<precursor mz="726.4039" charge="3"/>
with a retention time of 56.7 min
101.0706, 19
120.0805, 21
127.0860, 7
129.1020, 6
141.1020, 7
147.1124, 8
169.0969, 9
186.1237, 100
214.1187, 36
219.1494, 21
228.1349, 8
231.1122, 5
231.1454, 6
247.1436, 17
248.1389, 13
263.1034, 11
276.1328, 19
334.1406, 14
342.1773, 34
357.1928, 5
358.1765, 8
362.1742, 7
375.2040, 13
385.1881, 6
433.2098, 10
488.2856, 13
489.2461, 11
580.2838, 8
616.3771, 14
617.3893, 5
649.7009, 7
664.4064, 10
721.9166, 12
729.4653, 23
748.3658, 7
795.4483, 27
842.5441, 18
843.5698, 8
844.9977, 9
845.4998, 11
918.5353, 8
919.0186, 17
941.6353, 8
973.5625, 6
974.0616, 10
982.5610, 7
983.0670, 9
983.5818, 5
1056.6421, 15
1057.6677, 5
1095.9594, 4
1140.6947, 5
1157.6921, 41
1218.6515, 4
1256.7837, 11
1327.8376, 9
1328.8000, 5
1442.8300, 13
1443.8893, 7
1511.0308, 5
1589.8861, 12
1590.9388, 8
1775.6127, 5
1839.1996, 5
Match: NVQFVFDAVTDVIIKNNLK (prob. 0.99)
Mods: none
Matched intensity: 75%
Measured neutral mass: 2176.190 Da
Residues the ladder does not order: N1-V2, A8-V9, D11-V12, N16-L18
Assignments: [(186.1237, "a2"), (1157.6921, "y10"), (214.1187, "b2"), (342.1773, "b3"), (795.4483, "y14++"), (729.4653, "y6"), (219.1494, "internal-FV-CO"), (120.0805, "imm F"), (276.1328, "internal-QF"), (101.0706, "imm Q"), (842.5441, "y7"), (247.1436, "internal-FV"), (1056.6421, "y9"), (334.1406, "internal-FDA"), (616.3771, "y5"), (375.2040, "internal-VQF"), (1442.8300, "y13"), (248.1389, "internal-QF-CO"), (488.2856, "y4"), (721.9166, "y13++"), (1589.8861, "y14"), (263.1034, "internal-FD"), (489.2461, "b4"), (845.4998, "y15++ isotope"), (664.4064, "y12++"), (433.2098, "internal-VFDA"), (844.9977, "y15++"), (983.0670, "y17++ isotope"), (228.1349, "internal-VQ"), (918.5353, "y16++"), (147.1124, "y1"), (362.1742, "internal-VFD"), (982.5610, "y17++"), (129.1020, "y1-H2O")]

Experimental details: Origin (species): Homo sapiens. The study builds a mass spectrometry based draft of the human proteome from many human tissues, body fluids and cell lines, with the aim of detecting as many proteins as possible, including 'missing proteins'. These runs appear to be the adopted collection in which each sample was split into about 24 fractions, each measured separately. Protein cleavage by trypsin. Fragment ions were generated by HCD.